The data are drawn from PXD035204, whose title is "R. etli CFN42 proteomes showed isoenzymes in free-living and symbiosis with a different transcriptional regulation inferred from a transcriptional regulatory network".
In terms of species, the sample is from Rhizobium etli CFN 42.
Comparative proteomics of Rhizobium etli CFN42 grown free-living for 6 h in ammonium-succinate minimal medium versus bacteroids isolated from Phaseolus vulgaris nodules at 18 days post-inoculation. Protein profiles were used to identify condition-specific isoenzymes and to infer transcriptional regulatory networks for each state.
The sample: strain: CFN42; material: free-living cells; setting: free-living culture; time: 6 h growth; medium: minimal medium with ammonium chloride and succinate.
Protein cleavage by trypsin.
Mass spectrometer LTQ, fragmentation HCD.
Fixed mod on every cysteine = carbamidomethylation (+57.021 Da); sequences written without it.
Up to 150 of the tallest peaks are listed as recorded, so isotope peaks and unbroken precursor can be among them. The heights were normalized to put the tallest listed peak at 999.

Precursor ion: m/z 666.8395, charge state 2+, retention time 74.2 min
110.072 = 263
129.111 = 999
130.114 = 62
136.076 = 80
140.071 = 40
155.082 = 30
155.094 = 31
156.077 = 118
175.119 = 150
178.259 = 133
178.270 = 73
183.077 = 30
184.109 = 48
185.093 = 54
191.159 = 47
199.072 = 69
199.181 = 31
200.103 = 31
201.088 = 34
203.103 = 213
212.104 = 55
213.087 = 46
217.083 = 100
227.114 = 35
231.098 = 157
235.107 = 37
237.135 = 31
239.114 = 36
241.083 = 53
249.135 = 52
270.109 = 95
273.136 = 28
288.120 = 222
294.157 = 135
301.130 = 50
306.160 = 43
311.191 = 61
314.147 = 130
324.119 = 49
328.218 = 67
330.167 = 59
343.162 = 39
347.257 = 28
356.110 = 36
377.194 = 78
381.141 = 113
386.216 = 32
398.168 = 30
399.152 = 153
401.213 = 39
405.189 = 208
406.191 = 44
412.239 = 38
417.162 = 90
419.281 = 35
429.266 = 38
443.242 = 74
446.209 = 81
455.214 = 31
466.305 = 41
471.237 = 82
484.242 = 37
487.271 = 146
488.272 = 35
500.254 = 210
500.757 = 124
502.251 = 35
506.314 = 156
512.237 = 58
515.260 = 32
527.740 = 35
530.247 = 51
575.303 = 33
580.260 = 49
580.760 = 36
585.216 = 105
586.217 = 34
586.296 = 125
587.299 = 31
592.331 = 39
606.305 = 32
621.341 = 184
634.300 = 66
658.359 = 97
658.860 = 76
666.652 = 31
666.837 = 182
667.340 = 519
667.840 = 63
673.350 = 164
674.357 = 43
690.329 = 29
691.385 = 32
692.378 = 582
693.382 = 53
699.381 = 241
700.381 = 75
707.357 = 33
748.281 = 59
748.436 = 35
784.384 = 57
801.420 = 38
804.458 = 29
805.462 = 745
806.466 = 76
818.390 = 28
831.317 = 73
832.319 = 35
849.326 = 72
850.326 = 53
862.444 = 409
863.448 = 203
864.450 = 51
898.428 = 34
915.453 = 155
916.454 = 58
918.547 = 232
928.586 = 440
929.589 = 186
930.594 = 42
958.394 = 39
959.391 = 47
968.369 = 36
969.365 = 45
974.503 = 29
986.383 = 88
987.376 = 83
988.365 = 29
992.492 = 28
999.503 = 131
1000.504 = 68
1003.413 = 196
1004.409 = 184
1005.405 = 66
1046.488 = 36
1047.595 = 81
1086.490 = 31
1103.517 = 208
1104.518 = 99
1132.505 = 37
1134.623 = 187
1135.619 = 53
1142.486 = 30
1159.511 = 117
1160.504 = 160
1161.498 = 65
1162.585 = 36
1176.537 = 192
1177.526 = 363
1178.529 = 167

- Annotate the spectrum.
  110.07 is H immonium, 136.08 is Y immonium, 175.12 is y1, 235.11 is b2, 401.21 is y3, 443.24 is a4, 471.24 is b4, 500.25 is y8²⁺, 500.76 is y8²⁺ iso1, 515.26 is y4, 586.30 is y5, 587.30 is y5 iso1, 606.31 is a5, 634.30 is b5, 666.84 is precursor²⁺, 699.38 is y6, 700.38 is y6 iso1, 862.44 is y7, 863.45 is y7 iso1, 864.45 is y7 iso2, 999.50 is y8, 1000.50 is y8 iso1

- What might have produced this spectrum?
  FSVHYIANPER (99%)